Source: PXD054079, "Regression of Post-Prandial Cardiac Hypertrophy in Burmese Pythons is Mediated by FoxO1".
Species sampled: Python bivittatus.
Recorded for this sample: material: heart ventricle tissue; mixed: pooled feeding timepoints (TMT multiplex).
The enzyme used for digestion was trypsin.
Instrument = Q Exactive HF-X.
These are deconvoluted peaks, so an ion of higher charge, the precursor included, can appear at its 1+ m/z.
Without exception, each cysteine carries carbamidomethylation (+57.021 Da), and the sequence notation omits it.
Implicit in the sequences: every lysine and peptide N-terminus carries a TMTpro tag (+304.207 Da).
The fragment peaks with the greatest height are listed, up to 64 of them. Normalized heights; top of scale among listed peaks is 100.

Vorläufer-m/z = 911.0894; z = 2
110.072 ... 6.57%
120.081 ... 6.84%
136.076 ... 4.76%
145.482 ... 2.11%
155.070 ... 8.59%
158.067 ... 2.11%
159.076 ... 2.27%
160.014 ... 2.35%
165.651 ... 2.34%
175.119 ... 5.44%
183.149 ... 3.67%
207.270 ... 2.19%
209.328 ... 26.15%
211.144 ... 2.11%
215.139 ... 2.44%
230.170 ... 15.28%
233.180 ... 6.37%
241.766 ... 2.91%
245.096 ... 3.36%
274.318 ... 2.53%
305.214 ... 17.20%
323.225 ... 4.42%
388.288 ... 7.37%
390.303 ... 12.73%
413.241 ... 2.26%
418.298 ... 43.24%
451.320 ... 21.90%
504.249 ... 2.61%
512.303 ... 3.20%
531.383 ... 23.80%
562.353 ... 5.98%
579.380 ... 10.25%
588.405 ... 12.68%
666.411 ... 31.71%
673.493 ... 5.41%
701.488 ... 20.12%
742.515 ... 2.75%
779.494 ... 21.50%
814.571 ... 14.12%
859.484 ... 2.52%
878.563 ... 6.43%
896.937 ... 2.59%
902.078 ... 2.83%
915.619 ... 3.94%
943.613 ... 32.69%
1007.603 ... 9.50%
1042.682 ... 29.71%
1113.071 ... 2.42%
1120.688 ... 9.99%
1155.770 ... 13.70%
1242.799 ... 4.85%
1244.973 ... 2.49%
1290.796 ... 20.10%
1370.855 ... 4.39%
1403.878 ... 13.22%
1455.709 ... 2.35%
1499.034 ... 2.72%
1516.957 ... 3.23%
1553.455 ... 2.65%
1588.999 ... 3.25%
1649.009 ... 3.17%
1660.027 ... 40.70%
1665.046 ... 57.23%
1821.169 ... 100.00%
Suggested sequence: LIGLLEVLSQK
Certainty: 0.99
Alternatives: none in contention
Chemical formula: C72[13C]14H151N15[15N]4O22 | Calculated monoisotopic mass: 1820.1632 Da | Bond coverage: 10 of 10 | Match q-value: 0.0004 | Taxon: Python bivittatus | Order not shown by the fragments: none
Peak identities:
305.21: whole tag
390.30: a1
413.24: GLLE internal
418.30: b1
451.32: y1
531.38: b2
562.35: y2-17
579.38: y2
588.41: b3
666.41: y3
673.49: a4
701.49: b4
779.49: y4
814.57: b5
878.56: y5
902.08: p-18^2
915.62: a6
943.61: b6
1007.60: y6
1042.68: b7
1120.69: y7
1155.77: b8
1242.80: b9
1290.80: y9
1370.86: b10
1403.88: y10
1821.17: p